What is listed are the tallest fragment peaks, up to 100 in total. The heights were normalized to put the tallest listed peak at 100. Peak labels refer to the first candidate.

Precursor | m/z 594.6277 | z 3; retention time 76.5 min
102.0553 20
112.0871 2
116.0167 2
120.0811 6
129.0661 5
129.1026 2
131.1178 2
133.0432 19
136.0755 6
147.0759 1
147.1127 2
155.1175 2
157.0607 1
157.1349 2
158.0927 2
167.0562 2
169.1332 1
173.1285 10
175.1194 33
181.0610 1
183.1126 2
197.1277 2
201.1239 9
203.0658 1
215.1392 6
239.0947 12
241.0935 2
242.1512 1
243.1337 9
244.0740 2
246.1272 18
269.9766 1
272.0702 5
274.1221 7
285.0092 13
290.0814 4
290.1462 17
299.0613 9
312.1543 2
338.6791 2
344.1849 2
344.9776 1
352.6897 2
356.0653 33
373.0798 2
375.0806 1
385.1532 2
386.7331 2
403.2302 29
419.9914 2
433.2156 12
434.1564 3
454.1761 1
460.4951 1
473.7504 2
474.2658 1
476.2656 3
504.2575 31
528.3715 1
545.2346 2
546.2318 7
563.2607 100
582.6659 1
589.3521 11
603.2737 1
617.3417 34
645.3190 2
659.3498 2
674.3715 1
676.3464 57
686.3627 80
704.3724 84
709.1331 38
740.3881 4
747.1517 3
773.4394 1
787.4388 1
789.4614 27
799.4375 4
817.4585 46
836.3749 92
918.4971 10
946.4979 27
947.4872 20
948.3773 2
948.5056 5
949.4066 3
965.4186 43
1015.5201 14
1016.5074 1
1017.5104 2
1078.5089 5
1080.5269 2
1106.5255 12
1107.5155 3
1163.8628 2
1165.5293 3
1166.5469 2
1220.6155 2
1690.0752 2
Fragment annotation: 102.0553 imm(E) | 112.0871 imm(R-NH3) | 120.0811 imm(F) | 133.0432 imm(C(cam)) | 158.0927 y1-NH3 | 173.1285 int(LS-CO) | 175.1194 y1 | 183.1126 int(LS-H2O) | 201.1239 int(LS) | 215.1392 int(LE-CO) | 243.1337 int(LE) | 246.1272 int(C[+57.0215]L-CO) | 272.0702 int(EC[+57.0215]-H2O) | 274.1221 int(C[+57.0215]L) | 290.0814 int(EC[+57.0215]) | 290.1462 y2 | 338.6791 y5(2+) | 352.6897 b6(2+) | 403.2302 y3 | 433.2156 b3 | 434.1564 int(C[+57.0215]LC[+57.0215]) | 473.7504 b8(2+) | 476.2656 a4 | 504.2575 b4 | 546.2318 y4-NH3 | 563.2607 y4 | 617.3417 b5 | 676.3464 y5 | 686.3627 b6-H2O | 704.3724 b6 | 789.4614 a7 | 799.4375 b7-H2O | 817.4585 b7 | 836.3749 y6 | 946.4979 b8 | 965.4186 y7 | 1078.5089 y8 | 1106.5255 b9 | 1165.5293 y9
Putative peptide: RFEALSLEC[+57.0215]LC[+57.0215]LDR
Estimated confidence: 0.99
Modifications: carbamidomethylation on C9 and carbamidomethylation on C11 | Elemental formula: C75H124N22O24S2 | Share of listed intensity explained: 77% | Backbone bonds with an ion: 11 of 13 | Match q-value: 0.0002 | Protein's organism: Drosophila melanogaster | Neutral mass: 1780.861 Da | Order not fixed by the main ion series: R1-E3

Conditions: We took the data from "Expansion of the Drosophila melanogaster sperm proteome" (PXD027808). In terms of species, the sample is from Drosophila melanogaster. Recorded for this sample: strain: w1118; material: sperm from seminal vesicles; time: 7 days old; medium: cornmeal medium. The proteins were cleaved with trypsin. Instrument used: Q Exactive.